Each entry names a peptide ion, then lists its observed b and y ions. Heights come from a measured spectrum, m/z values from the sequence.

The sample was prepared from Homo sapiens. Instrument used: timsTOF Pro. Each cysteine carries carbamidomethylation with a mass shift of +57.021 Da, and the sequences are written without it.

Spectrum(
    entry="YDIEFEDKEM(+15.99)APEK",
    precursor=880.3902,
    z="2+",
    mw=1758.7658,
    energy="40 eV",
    ms2={279.098: (72, "b(2)"), 373.208: (89, "y(3)"), 392.182: (51, "b(3)"), 444.245: (60, "y(4)"), 521.224: (100, "b(4)"), 591.281: (20, "y(5)"), 668.293: (9, "b(5)"), 720.323: (48, "y(6)"), 797.335: (10, "b(6)"), 848.418: (39, "y(7)"), 912.362: (17, "b(7)"), 963.445: (10, "y(8)"), 1040.457: (17, "b(8)"), 1092.488: (53, "y(9)"), 1169.500: (45, "b(9)"), 1239.556: (11, "y(10)"), 1387.572: (20, "b(11)")}
)

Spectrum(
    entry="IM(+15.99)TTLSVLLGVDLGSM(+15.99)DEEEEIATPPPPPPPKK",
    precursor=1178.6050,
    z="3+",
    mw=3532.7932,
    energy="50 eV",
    ms2={261.127: (80, "b(2)"), 362.174: (39, "b(3)"), 463.222: (20, "b(4)"), 469.313: (73, "y(4)"), 477.792: (32, "y(9)^2"), 566.366: (34, "y(5)"), 576.306: (22, "b(5)"), 663.338: (39, "b(6)"), 663.419: (10, "y(6)"), 760.472: (25, "y(7)"), 762.407: (52, "b(7)"), 857.524: (21, "y(8)"), 875.491: (27, "b(8)"), 935.975: (59, "y(17)^2"), 954.577: (51, "y(9)"), 988.575: (22, "b(9)"), 1045.596: (10, "b(10)"), 1081.520: (42, "y(20)^2"), 1126.662: (25, "y(11)"), 1138.062: (37, "y(21)^2"), 1195.575: (22, "y(22)^2"), 1239.746: (39, "y(12)"), 1259.692: (55, "b(12)"), 1273.620: (100, "y(24)^2"), 1330.162: (44, "y(25)^2"), 1386.704: (46, "y(26)^2"), 1479.754: (59, "y(28)^2")}
)

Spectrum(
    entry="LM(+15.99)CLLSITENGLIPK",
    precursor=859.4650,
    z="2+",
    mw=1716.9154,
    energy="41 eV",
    ms2={244.166: (83, "y(2)"), 261.127: (73, "b(2)"), 421.157: (77, "b(3)"), 527.355: (58, "y(5)"), 534.241: (68, "b(4)"), 641.398: (54, "y(6)"), 647.326: (46, "b(5)"), 734.358: (52, "b(6)"), 770.441: (70, "y(7)"), 847.442: (100, "b(7)"), 871.488: (31, "y(8)"), 984.572: (11, "y(9)"), 1071.604: (13, "y(10)"), 1184.688: (40, "y(11)"), 1297.773: (43, "y(12)"), 1361.680: (29, "b(12)"), 1457.803: (53, "y(13)")}
)

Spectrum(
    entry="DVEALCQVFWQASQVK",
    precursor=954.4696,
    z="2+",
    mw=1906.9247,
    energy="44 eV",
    ms2={344.145: (38, "b(3)"), 374.240: (41, "y(3)"), 415.182: (100, "b(4)"), 461.272: (19, "y(4)"), 532.309: (49, "y(5)"), 688.297: (30, "b(6)"), 846.447: (38, "y(7)"), 993.515: (11, "y(8)"), 1220.642: (36, "y(10)")}
)

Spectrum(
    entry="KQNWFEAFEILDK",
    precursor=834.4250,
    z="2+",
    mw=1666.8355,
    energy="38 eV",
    ms2={257.161: (72, "b(2)"), 262.140: (46, "y(2)"), 371.204: (100, "b(3)"), 375.224: (82, "y(3)"), 488.308: (32, "y(4)"), 557.283: (29, "b(4)"), 617.350: (48, "y(5)"), 704.352: (20, "b(5)"), 764.419: (81, "y(6)"), 833.394: (38, "b(6)"), 835.456: (70, "y(7)"), 904.431: (30, "b(7)"), 964.499: (52, "y(8)"), 1051.500: (42, "b(8)"), 1111.567: (38, "y(9)"), 1180.542: (64, "b(9)"), 1293.626: (9, "b(10)"), 1297.646: (54, "y(10)"), 1406.710: (35, "b(11)"), 1521.737: (53, "b(12)"), 1539.748: (39, "y(12)")}
)

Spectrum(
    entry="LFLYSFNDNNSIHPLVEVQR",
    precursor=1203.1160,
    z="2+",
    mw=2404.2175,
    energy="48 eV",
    ms2={402.246: (60, "y(3)"), 531.289: (52, "y(4)"), 537.307: (45, "b(4)"), 630.357: (62, "y(5)"), 743.441: (100, "y(6)"), 771.408: (59, "b(6)"), 840.494: (60, "y(7)"), 885.451: (39, "b(7)"), 977.553: (62, "y(8)"), 1000.477: (48, "b(8)"), 1090.637: (49, "y(9)"), 1565.738: (13, "b(13)")}
)

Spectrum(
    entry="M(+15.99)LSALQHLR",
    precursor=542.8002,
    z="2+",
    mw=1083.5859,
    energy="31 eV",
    ms2={261.127: (71, "b(2)"), 288.203: (26, "y(2)"), 348.159: (42, "b(3)"), 419.196: (41, "b(4)"), 425.262: (25, "y(3)"), 532.280: (48, "b(5)"), 553.320: (46, "y(4)"), 666.405: (37, "y(5)"), 737.442: (74, "y(6)"), 797.397: (18, "b(7)"), 824.474: (100, "y(7)"), 937.558: (24, "y(8)")}
)

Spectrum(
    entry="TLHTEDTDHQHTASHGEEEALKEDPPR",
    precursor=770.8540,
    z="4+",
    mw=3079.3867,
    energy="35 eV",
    ms2={352.198: (79, "b(3)"), 369.224: (100, "y(3)"), 453.246: (39, "b(4)"), 527.780: (16, "y(9)^2"), 613.294: (16, "y(5)"), 697.315: (38, "b(6)"), 741.389: (16, "y(6)"), 753.863: (57, "y(13)^2"), 913.390: (34, "b(8)"), 1050.449: (39, "b(9)"), 1078.449: (77, "b(19)^2"), 1113.968: (75, "b(20)^2"), 1250.060: (38, "y(22)^2")}
)

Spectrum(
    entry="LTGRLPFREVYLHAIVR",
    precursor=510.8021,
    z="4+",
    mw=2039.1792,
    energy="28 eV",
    ms2={274.187: (28, "y(2)"), 298.187: (26, "y(5)^2"), 387.271: (47, "y(3)"), 436.261: (9, "y(7)^2"), 458.309: (100, "y(4)"), 471.288: (30, "b(8)^2"), 535.809: (24, "b(9)^2"), 541.346: (13, "b(5)"), 550.317: (8, "y(9)^2"), 585.343: (22, "b(10)^2"), 595.367: (33, "y(5)"), 666.875: (37, "b(11)^2"), 708.452: (14, "y(6)"), 723.417: (38, "b(12)^2"), 750.428: (24, "y(12)^2"), 785.467: (14, "b(7)"), 791.946: (16, "b(13)^2"), 806.970: (13, "y(13)^2"), 827.465: (15, "b(14)^2"), 871.515: (12, "y(7)"), 970.583: (13, "y(8)"), 1169.679: (16, "b(10)")}
)